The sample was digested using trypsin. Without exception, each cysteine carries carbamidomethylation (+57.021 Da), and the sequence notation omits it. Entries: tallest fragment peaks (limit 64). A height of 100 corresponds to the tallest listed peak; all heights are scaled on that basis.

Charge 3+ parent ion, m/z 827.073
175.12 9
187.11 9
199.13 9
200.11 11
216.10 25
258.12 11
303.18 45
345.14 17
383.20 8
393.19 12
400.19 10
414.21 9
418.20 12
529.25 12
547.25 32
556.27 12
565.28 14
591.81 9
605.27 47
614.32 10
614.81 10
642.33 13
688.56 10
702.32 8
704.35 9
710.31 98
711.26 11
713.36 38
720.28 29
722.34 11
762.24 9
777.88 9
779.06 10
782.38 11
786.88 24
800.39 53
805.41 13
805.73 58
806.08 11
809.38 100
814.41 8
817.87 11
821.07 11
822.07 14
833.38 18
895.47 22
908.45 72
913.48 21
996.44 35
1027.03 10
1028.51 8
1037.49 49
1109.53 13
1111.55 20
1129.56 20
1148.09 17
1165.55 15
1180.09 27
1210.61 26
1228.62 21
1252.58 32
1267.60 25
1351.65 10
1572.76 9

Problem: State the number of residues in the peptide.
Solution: 21 amino acid residues.

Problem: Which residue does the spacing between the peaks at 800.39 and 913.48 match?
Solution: The interval measures 113.09 and matches leucine or isoleucine (L/I), residue mass 113.08.

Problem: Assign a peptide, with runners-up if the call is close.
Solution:
  YIHDLASLNTVSQEVVYEDQR | 99%

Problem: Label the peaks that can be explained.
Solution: 175.12 = y1 +R; 303.18 = y2 +Q; 418.20 = y3 +D; 547.25 = y4 +E; 710.31 = y5 +Y; 809.38 = y6 +V; 908.45 = y7 +V; 1037.49 = y8 +E; 1165.55 = y9 +Q; 1252.58 = y10 +S; 1351.65 = y11 +V; 414.21 = b3 +YIH; 642.33 = b5 +DL; 713.36 = b6 +A; 800.39 = b7 +S; 913.48 = b8 +L; 614.32 = b11++ +NTV; 400.19 = y3-H2O; 782.38 = b7-H2O; 895.47 = b8-H2O; 1111.55 = b10-NH3; 556.27 = b10-NH3++; 1210.61 = b11-NH3; 777.88 = b14-NH3++; 821.07 = precursor-H2O+++; 187.11 = int. VS; 216.10 = int. NT; 345.14 = int. SQE

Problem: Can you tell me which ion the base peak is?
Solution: m/z 809.38, ion y6, the last 6 residues (VYEDQR), charge 1+.

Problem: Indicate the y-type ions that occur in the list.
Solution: y1, y2, y3, y4, y5, y6, y7, y8, y9, y10 and y11.